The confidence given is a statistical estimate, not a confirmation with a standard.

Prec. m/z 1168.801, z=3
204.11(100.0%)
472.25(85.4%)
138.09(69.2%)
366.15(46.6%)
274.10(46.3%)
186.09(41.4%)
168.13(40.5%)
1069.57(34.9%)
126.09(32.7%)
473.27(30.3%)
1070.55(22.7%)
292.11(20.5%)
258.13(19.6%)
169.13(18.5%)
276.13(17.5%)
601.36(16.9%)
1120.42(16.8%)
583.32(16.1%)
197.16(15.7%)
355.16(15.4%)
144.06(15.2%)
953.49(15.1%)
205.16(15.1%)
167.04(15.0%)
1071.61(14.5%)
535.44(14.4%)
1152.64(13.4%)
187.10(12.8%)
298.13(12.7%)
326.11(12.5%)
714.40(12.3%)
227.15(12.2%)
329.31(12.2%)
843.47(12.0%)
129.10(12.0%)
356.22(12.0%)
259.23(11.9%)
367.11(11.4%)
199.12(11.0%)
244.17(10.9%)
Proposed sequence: none found
Observed mass: 3503.381 Da

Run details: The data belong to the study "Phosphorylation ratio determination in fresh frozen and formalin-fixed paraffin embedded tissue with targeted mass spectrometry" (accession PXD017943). The sample comes from Homo sapiens. The sample: material: fresh frozen brain tissue; clinical group: normal brain. Instrument for these spectra: Orbitrap Fusion Lumos. Fragment masses are of low resolution, good to about 0.5 m/z.